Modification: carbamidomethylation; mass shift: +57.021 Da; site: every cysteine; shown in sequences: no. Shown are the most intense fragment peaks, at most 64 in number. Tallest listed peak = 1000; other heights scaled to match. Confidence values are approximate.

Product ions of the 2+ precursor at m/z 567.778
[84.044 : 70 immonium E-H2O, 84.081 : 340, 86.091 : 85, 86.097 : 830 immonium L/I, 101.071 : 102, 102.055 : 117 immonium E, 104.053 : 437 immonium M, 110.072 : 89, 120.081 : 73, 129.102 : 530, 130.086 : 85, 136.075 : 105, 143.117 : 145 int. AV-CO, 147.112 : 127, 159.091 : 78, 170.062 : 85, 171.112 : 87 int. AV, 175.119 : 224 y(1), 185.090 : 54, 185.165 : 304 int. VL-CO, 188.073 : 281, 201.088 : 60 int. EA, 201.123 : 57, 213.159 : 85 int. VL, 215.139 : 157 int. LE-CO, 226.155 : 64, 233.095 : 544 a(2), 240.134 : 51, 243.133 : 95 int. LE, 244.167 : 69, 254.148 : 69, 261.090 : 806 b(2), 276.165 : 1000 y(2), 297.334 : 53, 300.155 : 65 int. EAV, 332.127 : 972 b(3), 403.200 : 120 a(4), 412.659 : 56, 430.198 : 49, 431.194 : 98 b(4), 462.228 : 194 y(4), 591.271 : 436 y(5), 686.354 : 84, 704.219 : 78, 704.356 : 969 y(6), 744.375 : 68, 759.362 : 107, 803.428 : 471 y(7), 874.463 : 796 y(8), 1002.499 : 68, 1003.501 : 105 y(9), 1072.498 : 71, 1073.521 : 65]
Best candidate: MEAVLEADTR, near certain, 99%
Modified residues: none; Theoretical neutral mass: 1133.5387 Da; Intensity explained: 75%; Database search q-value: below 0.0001; Organism: Bacillus atrophaeus; Stretches of unproven order: A7-D8

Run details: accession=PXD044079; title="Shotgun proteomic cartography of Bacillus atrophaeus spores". Sample origin: Bacillus atrophaeus ATCC 9372. Spore proteins briefly migrated on SDS-PAGE, excised as a single band, trypsin digested, and analysed by LC-MS/MS on a Q Exactive HF. Sample conditions: strain: ATCC 9372; material: spores; extract: SDS-PAGE single band, trypsin digest. Protein cleavage by trypsin. The data come from Q Exactive HF.